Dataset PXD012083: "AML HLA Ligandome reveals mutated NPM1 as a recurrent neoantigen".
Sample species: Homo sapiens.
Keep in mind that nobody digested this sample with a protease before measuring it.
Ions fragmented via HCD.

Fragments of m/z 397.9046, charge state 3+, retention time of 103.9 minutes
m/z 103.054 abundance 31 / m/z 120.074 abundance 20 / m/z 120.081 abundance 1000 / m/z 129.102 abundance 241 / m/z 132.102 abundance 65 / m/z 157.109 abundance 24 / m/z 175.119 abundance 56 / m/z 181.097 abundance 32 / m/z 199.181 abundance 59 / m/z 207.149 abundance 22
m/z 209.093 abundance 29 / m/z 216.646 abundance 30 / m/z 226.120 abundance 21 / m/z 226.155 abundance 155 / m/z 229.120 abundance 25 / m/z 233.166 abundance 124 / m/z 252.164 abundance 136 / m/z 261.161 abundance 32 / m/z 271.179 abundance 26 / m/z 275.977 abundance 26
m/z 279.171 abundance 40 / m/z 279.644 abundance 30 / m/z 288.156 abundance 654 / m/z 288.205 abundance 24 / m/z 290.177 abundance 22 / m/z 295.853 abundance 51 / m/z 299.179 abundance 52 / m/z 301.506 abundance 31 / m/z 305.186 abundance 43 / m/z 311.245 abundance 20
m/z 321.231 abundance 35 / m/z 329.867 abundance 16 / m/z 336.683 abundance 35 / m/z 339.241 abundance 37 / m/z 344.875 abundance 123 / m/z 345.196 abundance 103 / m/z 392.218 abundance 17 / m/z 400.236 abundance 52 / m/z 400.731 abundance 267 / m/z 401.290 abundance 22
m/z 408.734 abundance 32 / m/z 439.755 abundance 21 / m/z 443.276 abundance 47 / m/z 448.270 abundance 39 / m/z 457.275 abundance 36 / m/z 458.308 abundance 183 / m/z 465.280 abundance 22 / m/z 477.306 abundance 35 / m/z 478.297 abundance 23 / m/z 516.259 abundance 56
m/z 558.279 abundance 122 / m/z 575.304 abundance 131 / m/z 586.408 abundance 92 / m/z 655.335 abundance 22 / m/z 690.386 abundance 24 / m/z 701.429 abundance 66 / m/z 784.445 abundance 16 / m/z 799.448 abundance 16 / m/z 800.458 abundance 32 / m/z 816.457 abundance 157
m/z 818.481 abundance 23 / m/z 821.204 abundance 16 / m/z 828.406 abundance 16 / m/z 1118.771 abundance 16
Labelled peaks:
  132.102 y1+ +L
  279.171 y2+ +F
  157.109 b2++ +RR
  575.304 b4+ +FD
  288.156 b4++
  336.683 b5++ +P
  800.458 b6+ +K
  400.731 b6++
  457.275 b7++ +L
  261.161 y2-H2O+
  252.164 y4-NH3++
  558.279 b4-NH3+
  279.644 b4-NH3++
  655.335 b5-NH3+
  392.218 b6-NH3++
  448.270 b7-H2O++
  226.155 PK internal
  339.241 PKL internal
  516.259 RFDP internal
  120.081 Imm-F
Candidate peptides:
- RRFDPKLFL: 99%
Modifications: none
Monoisotopic mass: 1190.6924 Da
Backbone bonds with an ion: 6 of 8
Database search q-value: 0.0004
Measured neutral mass: 1190.692 Da
Order taken from the database: F3-D4